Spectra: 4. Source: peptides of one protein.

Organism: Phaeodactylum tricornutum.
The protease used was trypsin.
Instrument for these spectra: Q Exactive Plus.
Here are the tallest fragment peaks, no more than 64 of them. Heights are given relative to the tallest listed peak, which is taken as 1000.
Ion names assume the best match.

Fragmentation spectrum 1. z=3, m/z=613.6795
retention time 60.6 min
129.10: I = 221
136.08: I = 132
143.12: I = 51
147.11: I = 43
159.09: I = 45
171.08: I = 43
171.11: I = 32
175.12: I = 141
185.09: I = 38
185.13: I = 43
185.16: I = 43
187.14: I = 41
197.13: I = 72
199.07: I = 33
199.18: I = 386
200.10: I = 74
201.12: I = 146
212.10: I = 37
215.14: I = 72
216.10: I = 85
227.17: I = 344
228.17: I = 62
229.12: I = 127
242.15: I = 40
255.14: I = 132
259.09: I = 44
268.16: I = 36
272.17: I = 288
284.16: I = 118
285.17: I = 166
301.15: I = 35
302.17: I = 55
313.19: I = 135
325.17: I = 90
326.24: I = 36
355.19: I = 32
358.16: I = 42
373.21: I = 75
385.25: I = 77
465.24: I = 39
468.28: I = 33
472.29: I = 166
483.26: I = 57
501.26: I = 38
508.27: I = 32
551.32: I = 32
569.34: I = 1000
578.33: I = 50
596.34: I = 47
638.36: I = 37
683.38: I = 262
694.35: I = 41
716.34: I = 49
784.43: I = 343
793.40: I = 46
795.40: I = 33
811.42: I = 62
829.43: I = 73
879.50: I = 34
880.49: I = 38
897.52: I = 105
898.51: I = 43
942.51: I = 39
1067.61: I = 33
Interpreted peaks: internal-GL-CO (143.12) | internal-GL (171.11) | y1+ (175.12) | internal-PS (185.09) | internal-LT-CO (187.14) | internal-LT-H2O (197.13) | a2+ (199.18) | internal-SI (201.12) | internal-NP (212.10) | internal-LT (215.14) | internal-TN (216.10) | b2+ (227.17) | internal-VE (229.12) | y2-NH3+ (255.14) | internal-EE (259.09) | y2+ (272.17) | y5++ (285.17) | b3+ (326.24) | internal-VEE (358.16) | y3+ (385.25) | y4+ (472.29) | y5-H2O+ (551.32) | y5+ (569.34) | y6+ (683.38) | y7+ (784.43) | b8-H2O+ (811.42) | b8+ (829.43) | y8-H2O+ (879.50) | y8-NH3+ (880.49) | y8+ (897.52) | b9+ (942.51) | y10+ (1067.61)
Top candidate: LLVEESTGLLTNPSIPR
Estimated probability: 0.99

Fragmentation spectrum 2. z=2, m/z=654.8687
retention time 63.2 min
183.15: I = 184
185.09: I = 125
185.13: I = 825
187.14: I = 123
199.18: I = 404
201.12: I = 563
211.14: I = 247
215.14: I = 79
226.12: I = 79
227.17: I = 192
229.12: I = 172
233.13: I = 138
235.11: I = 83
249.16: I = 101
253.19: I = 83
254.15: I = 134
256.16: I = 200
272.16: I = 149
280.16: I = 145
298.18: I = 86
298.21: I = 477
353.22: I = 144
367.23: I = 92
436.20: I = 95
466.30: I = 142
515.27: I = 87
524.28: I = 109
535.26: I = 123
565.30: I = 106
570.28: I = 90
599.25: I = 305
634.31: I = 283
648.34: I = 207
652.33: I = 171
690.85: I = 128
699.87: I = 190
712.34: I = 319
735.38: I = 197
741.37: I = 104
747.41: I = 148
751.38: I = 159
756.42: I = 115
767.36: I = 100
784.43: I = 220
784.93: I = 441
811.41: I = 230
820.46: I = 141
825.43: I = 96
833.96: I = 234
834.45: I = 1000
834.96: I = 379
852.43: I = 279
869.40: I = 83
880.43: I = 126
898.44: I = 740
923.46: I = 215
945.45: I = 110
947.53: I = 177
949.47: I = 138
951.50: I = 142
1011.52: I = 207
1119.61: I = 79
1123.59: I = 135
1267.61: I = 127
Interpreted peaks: b2+ (185.13) | b3+ (298.21) | y3+ (436.20) | y4-CH4SO+ (535.26) | y4+ (599.25) | y5-CH4SO+ (648.34) | y5+ (712.34) | y6-CH4SO+ (747.41) | y6+ (811.41) | y7-H2O+ (880.43) | y7+ (898.44) | y8+ (1011.52)
Top candidate: LALISVLYNM[Oxidation]R
Estimated probability: 0.99

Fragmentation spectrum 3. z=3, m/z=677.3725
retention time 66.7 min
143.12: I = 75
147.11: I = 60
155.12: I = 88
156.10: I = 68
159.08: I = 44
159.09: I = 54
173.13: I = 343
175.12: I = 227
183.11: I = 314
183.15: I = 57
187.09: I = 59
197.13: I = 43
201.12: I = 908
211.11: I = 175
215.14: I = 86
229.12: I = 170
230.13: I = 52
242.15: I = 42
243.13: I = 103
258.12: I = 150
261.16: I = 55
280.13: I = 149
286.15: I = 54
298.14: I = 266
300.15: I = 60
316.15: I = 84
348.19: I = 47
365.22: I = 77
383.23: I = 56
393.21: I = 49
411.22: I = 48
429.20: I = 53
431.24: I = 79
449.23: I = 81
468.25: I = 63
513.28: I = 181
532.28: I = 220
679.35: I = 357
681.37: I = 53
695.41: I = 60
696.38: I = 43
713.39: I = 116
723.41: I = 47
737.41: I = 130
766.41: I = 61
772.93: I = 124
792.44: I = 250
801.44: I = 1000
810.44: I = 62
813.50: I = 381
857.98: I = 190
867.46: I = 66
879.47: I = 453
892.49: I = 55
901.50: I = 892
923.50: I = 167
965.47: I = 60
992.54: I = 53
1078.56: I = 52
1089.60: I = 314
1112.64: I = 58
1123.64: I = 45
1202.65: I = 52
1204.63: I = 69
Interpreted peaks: y1+ (175.12) | a2+ (201.12) | b2-H2O+ (211.11) | b2+ (229.12) | internal-IGA (242.15) | internal-LF (261.16) | y2-NH3+ (286.15) | b3-H2O+ (298.14) | b3+ (316.15) | b4-H2O+ (411.22) | y3+ (431.24) | internal-SLFT (449.23) | b5-H2O+ (468.25) | y4+ (532.28) | y5+ (679.35) | y12++ (737.41) | y13++ (772.93) | y6+ (792.44) | y14++ (801.44) | y15++ (857.98) | y7+ (879.47) | y16-H2O++ (892.49) | y16++ (901.50) | b9-H2O+ (923.50) | y8+ (992.54) | y9+ (1089.60) | y10+ (1204.63)
Top candidate: EVSIGAIRDPISLFTQQR
Estimated probability: 0.99

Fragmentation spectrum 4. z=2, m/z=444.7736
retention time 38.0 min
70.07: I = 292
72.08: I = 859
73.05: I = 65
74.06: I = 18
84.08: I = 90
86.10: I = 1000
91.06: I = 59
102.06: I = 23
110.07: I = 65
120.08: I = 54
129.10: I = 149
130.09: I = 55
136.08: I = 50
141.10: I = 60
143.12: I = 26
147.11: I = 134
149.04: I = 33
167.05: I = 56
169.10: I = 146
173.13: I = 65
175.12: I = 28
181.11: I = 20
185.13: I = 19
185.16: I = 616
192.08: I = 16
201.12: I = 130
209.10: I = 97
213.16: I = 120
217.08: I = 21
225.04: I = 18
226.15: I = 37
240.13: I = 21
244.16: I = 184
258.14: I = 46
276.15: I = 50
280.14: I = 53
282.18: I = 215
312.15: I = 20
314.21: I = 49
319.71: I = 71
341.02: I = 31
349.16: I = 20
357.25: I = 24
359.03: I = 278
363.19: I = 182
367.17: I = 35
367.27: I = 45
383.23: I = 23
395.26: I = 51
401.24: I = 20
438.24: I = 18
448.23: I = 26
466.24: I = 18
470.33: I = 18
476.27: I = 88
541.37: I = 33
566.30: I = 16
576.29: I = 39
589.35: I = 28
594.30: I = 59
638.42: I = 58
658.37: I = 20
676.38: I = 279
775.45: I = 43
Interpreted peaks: immonium V (72.08) | immonium K-NH3 (84.08) | immonium L/I (86.10) | immonium E (102.06) | y1-H2O+ (129.10) | y1-NH3+ (130.09) | y1+ (147.11) | internal-SL-CO (173.13) | a2+ (185.16) | internal-SL (201.12) | b2+ (213.16) | internal-SE (217.08) | y2-H2O+ (258.14) | y2+ (276.15) | b3-H2O+ (282.18) | internal-SLL (314.21) | y3+ (363.19) | b4-H2O+ (395.26) | internal-SLLS (401.24) | y4+ (476.27) | y5+ (589.35) | y6-H2O+ (658.37) | y6+ (676.38) | y7+ (775.45)
Top candidate: LVSLLSEK
Estimated probability: 0.99
Further peaks fit a co-eluting peptide: AHASVAGVPALLPK/3 at m/z 444.27, with b2+ (209.10) | y2+ (244.16) | b3+ (280.14) | y3+ (357.25) | b4+ (367.17) | b5+ (466.24) | y4+ (470.33) | y5+ (541.37) | b7+ (594.30) | y6+ (638.42)

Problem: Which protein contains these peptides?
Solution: Eukaryotic translation initiation factor 3 subunit M (PTTT1_LOCUS25310, A0A8J9S7X9).

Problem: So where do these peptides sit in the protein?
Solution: LVSLLSEK (18-25), LALISVLYNMR (106-116), LLVEESTGLLTNPSIPR (147-163), EVSIGAIRDPISLFTQQR (220-237).

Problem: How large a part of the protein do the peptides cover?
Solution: Of the 400 residues in the protein, the peptides cover 54, or 14%.